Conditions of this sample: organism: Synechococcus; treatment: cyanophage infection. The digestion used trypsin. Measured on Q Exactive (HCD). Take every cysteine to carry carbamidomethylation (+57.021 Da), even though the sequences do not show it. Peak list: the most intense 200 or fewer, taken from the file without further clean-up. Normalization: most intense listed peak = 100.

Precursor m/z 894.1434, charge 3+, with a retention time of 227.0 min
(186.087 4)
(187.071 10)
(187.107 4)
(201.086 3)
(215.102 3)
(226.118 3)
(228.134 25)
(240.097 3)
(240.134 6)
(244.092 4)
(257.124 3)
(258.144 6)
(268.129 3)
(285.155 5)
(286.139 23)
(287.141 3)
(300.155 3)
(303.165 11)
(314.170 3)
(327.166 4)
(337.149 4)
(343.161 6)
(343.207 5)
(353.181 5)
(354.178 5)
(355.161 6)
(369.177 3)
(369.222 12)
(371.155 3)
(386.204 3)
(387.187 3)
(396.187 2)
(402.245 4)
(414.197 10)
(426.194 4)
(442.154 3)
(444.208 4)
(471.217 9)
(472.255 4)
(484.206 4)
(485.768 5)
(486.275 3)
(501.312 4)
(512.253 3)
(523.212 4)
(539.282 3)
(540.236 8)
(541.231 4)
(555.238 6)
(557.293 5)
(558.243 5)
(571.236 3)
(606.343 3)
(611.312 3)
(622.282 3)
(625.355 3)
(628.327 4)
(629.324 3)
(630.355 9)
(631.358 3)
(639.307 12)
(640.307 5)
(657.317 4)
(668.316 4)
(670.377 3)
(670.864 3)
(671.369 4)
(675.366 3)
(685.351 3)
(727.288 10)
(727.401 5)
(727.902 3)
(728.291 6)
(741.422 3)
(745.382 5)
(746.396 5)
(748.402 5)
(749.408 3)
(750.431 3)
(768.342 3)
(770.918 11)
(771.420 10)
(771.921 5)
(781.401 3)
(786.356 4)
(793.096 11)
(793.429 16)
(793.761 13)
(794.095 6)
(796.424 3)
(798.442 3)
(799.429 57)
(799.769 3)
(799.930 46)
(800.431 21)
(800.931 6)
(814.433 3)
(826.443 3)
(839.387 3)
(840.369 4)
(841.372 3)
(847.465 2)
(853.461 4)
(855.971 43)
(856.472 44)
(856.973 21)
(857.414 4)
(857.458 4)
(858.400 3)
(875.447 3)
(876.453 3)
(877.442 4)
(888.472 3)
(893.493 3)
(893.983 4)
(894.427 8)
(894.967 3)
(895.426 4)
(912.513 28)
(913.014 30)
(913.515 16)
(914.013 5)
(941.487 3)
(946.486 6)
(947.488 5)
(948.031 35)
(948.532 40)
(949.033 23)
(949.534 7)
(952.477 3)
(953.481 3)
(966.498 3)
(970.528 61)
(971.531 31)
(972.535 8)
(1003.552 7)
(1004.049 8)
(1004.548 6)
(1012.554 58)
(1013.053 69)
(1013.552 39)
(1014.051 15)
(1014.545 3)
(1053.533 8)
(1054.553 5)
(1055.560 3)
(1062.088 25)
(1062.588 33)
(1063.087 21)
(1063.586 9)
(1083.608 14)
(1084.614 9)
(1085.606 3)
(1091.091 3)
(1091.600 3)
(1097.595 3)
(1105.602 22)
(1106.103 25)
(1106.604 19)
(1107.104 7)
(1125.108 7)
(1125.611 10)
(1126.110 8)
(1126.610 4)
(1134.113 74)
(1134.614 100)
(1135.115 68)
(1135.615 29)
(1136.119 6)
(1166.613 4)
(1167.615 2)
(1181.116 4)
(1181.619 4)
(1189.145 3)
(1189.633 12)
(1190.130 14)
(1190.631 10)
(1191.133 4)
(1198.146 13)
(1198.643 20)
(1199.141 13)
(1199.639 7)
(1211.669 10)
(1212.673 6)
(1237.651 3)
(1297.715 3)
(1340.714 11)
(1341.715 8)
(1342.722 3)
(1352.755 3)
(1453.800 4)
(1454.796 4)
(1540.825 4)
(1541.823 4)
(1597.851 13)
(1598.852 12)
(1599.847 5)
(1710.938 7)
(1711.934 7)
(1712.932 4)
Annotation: y(3) 402.245 | y(4) 501.312 | y(5) 630.355 | y(6) 745.382 | y(8) 970.528 | y(8)²⁺ 485.768 | y(9) 1083.608 | y(10) 1211.669 | y(10)²⁺ 606.343 | y(11)²⁺ 670.864 | y(12) 1453.800 | y(12)²⁺ 727.401 | y(13) 1540.825 | y(13)²⁺ 770.918 | y(14) 1597.851 | y(14)²⁺ 799.429 | y(15) 1710.938 | y(15)²⁺ 855.971 | y(16)²⁺ 912.513 | y(17)²⁺ 948.031 | y(18)²⁺ 1012.554 | y(19)²⁺ 1062.088 | y(20)²⁺ 1105.602 | y(21)²⁺ 1134.113 | y(22)²⁺ 1198.146 | b(2) 187.071 | b(3) 286.139 | b(4) 414.197 | b(5) 471.217 | b(7) 657.317 | b(8) 786.356 | b(14) 1340.714 | y(15)-NH3²⁺ 847.465 | y(18)-H2O²⁺ 1003.552 | y(21)-H2O²⁺ 1125.108 | y(22)-H2O²⁺ 1189.145 | y(22)-NH3²⁺ 1189.633 | b(3)-H2O 268.129 | b(4)-H2O 396.187 | b(6)-H2O 540.236 | b(7)-H2O 639.307 | b(9)-H2O 839.387 | b(9)-NH3 840.369 | b(10)-H2O 952.477 | a(3) 258.144 | a(4) 386.204 | a(7) 629.324 | precursor-NH3³⁺ 888.472 | internal-QG 186.087 | internal-SV 187.107 | internal-EA 201.086 | internal-DV 215.102 | internal-VQ 228.134 | internal-VQG 285.155 | internal-VEA 300.155 | internal-EAI 314.170 | internal-DVQ 343.161 | internal-SVEA 387.187 | b(3) isotope 287.141 | y(5) isotope 631.358 | b(7)-H2O isotope 640.307 | y(11)²⁺ isotope 671.369 | y(12)²⁺ isotope 727.902 | y(13)²⁺ isotope 771.420 | y(13)²⁺ 2nd isotope 771.921 | y(14)²⁺ isotope 799.930 | y(14)²⁺ 2nd isotope 800.431 | y(14)²⁺ 3rd isotope 800.931 | b(9)-NH3 isotope 841.372 | y(15)²⁺ isotope 856.472 | y(15)²⁺ 2nd isotope 856.973 | y(16)²⁺ isotope 913.014 | y(16)²⁺ 2nd isotope 913.515 | y(16)²⁺ 3rd isotope 914.013 | y(17)²⁺ isotope 948.532 | y(17)²⁺ 2nd isotope 949.033 | y(17)²⁺ 3rd isotope 949.534 | b(10)-H2O isotope 953.481 | y(8) isotope 971.531 | y(8) 2nd isotope 972.535 | y(18)-H2O²⁺ isotope 1004.049 | y(18)-H2O²⁺ 2nd isotope 1004.548 | y(18)²⁺ isotope 1013.053 | y(18)²⁺ 2nd isotope 1013.552 | y(18)²⁺ 3rd isotope 1014.051 | y(19)²⁺ isotope 1062.588 | y(19)²⁺ 2nd isotope 1063.087 | y(19)²⁺ 3rd isotope 1063.586 | y(9) isotope 1084.614 | y(20)²⁺ isotope 1106.103 | y(20)²⁺ 2nd isotope 1106.604 | y(20)²⁺ 3rd isotope 1107.104 | y(21)-H2O²⁺ isotope 1125.611 | y(21)-H2O²⁺ 2nd isotope 1126.110 | y(21)-H2O²⁺ 3rd isotope 1126.610 | y(21)²⁺ isotope 1134.614 | y(21)²⁺ 2nd isotope 1135.115 | y(21)²⁺ 3rd isotope 1135.615 | y(22)-NH3²⁺ isotope 1190.130 | y(22)-NH3²⁺ 2nd isotope 1190.631 | y(22)-NH3²⁺ 3rd isotope 1191.133 | y(22)²⁺ isotope 1198.643 | y(22)²⁺ 2nd isotope 1199.141 | y(22)²⁺ 3rd isotope 1199.639 | y(10) isotope 1212.673 | b(14) isotope 1341.715 | b(14) 2nd isotope 1342.722 | y(12) isotope 1454.796 | y(13) isotope 1541.823 | y(14) isotope 1598.852 | y(14) 2nd isotope 1599.847 | y(15) isotope 1711.934 | y(15) 2nd isotope 1712.932
Leading candidate: ADVQGSVEAILGSLEQLPKDEVQVR
Reliability: high, 99%
Also possible: n/a
Elemental formula: C115H194N32O41
Error: +0.2 ppm
Backbone bonds with an ion: 20 of 24
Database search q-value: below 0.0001
Precursor neutral mass: 2679.408 Da